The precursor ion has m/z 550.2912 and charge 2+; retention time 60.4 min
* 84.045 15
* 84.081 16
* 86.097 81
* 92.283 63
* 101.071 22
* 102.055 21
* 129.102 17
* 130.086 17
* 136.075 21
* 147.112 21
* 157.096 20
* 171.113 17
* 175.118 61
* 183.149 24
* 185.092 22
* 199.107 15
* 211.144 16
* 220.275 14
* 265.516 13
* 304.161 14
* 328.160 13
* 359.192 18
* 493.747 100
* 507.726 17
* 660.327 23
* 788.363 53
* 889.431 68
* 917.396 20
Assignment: LPTQNEIER
Chance of being right: 0.98
Modified residues: none; Elemental formula: C46H78N14O17; Calculated monoisotopic mass: 1098.5669 Da; Precursor error: +0.8 ppm; Intensity explained: 58%; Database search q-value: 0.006
Ions assigned: 175.118 -> y1+, 304.161 -> y2+, 660.327 -> y5+, 889.431 -> y7+, 493.747 -> y8++, 211.144 -> b2+, 183.149 -> a2+, 171.113 -> int PT-CO, 199.107 -> int PT, 84.045 -> imm E-H2O, 86.097 -> imm L/I, 101.071 -> imm Q, 102.055 -> imm E

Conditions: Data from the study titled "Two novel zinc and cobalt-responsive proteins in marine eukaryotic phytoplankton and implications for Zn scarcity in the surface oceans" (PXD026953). Conditions of this sample: organism: Thalassiosira pseudonana; strain: CCMP1335; material: whole cells; treatment: zinc added (no cobalt); time: log phase; medium: EDTA-buffered trace metal seawater medium. Peptides were generated by digestion with trypsin. These spectra were measured on Q Exactive.